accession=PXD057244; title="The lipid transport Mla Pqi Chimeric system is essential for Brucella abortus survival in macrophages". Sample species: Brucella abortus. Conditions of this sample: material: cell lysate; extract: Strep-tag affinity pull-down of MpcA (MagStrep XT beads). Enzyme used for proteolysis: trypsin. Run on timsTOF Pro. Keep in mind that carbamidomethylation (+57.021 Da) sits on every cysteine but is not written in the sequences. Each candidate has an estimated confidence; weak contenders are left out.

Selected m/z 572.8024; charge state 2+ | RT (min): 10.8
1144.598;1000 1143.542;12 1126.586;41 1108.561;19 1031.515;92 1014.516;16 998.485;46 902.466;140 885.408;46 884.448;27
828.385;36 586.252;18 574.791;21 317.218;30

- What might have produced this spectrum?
  LEGGAREDGLK - 99%

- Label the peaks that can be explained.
  y3+ = 317.218 | b8+ = 828.385 | y9-H2O+ = 884.448 | b9+ = 885.408 | y9+ = 902.466 | b10+ = 998.485 | y10+ = 1031.515 | precursor+ = 1144.598

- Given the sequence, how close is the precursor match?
  By calculation the m/z is 572.8015, which means an error of +1.6 ppm.

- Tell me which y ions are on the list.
  y3, y9 and y10.